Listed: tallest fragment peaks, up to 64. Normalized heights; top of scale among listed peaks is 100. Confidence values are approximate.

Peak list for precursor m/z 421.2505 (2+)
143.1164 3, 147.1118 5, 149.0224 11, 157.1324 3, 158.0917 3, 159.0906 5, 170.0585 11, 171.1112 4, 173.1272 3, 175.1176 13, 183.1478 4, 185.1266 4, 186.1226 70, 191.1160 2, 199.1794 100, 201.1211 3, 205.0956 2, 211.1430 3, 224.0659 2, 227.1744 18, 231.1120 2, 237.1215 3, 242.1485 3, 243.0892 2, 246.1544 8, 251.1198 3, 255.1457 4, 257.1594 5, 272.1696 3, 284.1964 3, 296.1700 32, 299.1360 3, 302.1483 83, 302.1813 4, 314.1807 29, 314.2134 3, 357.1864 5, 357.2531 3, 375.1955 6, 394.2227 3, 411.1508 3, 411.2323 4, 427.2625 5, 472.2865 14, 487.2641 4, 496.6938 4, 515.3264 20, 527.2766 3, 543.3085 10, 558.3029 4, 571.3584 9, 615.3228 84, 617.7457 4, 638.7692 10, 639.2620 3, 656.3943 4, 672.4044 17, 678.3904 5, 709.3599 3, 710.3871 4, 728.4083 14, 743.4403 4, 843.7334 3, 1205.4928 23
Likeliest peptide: IIGAGKPW (very high, 99%)
PTMs: none; Elemental formula: C41H64N10O9; Monoisotopic mass: 840.4858 Da; Mass error: +0.8 ppm; Source protein: Cysteine and glycine-rich protein 2 (CSRP2, Q16527); Organism: Homo sapiens; Observed mass: 840.486 Da; Order not fixed by the main ion series: G5-K6
Fragment annotation: 199.1794: a2+, 615.3228: y6+, 302.1483: y2+, 186.1226: GK internal, 314.1807: GAGK internal, 227.1744: b2+, 728.4083: y7+, 257.1594: AGK internal, 159.0906: W immonium, 487.2641: y4+, 558.3029: y5+, 171.1112: IG internal, 284.1964: b3+, 242.1485: IGA internal, 143.1164: IG-CO internal, 205.0956: y1+

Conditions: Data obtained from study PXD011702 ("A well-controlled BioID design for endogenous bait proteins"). Sample organism: Homo sapiens. The sample: strain: HCT116; material: cells; treatment: doxorubicin and biotin; dose: doxorubicin 1 µM; biotin 50 µM; time: 24 h; medium: McCoy's 5A with dialyzed FBS; extract: streptavidin enrichment of biotinylated proteins. Proteolytic enzyme: trypsin. Data acquired on Q Exactive. Note that fragments of known charge are reported as if singly charged.